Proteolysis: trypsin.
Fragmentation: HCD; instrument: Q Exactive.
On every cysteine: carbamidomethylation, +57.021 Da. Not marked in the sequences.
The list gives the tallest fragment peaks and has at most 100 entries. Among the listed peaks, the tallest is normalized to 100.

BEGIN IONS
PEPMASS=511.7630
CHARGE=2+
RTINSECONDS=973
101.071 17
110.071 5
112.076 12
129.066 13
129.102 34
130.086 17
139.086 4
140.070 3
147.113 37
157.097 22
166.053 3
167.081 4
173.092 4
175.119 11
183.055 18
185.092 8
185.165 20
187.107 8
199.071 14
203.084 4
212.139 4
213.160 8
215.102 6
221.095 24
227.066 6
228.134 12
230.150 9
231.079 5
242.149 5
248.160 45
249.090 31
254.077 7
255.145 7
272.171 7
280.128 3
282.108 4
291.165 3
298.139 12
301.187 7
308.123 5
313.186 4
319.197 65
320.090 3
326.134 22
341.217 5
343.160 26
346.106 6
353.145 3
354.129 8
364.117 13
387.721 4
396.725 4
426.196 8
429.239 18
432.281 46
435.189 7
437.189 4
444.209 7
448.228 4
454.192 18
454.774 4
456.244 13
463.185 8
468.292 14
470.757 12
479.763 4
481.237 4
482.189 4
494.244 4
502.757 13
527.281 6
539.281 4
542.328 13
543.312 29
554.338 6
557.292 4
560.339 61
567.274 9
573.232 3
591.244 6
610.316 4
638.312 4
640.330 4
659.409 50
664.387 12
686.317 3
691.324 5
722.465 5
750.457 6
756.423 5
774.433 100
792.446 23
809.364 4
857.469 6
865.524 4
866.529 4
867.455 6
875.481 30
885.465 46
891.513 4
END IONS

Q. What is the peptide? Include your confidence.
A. M[Oxidation]TDVQIATK
Assignment confidence: almost certain, 99%

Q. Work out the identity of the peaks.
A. y7+ at 774.43; y3+ at 319.20; y5+ at 560.34; y6+ at 659.41; y4+ at 432.28; y2+ at 248.16; y1+ at 147.11; y1-H2O+ at 129.10; b2+ at 249.09; y8+ at 875.48; y5-NH3+ at 543.31; int(DVQ) at 343.16; a2+ at 221.10; y8-H2O++ at 429.24; Q immonium at 101.07; y1-NH3+ at 130.09; prec-H2O++ at 502.76; int(DVQI) at 456.24; b3+ at 364.12; y5-H2O+ at 542.33; int(VQ) at 228.13; y2-H2O+ at 230.15; int(DV-CO) at 187.11; b2-CH4SO+ at 185.09; b4+ at 463.19; a4+ at 435.19; y3-H2O+ at 301.19; int(TDVQ) at 444.21; b5+ at 591.24; y8-H2O+ at 857.47; int(DV) at 215.10; b3-H2O+ at 346.11; int(VQI) at 341.22; y7-H2O+ at 756.42; b2-H2O+ at 231.08; int(QI) at 242.15; y7++ at 387.72; int(QIA) at 313.19; prec-CH4SO++ at 479.76; b6-CH4SO+ at 640.33; int(AT) at 173.09; b6-H2O+ at 686.32; b5-H2O+ at 573.23

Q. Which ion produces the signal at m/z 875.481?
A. The peak at m/z 875.481 is assigned to y8+, which represents the last 8 residues (TDVQIATK), charge 1+.

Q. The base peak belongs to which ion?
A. For m/z 774.433, the assignment is y7+: the last 7 residues (DVQIATK), charge 1+.

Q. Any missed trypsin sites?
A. None present.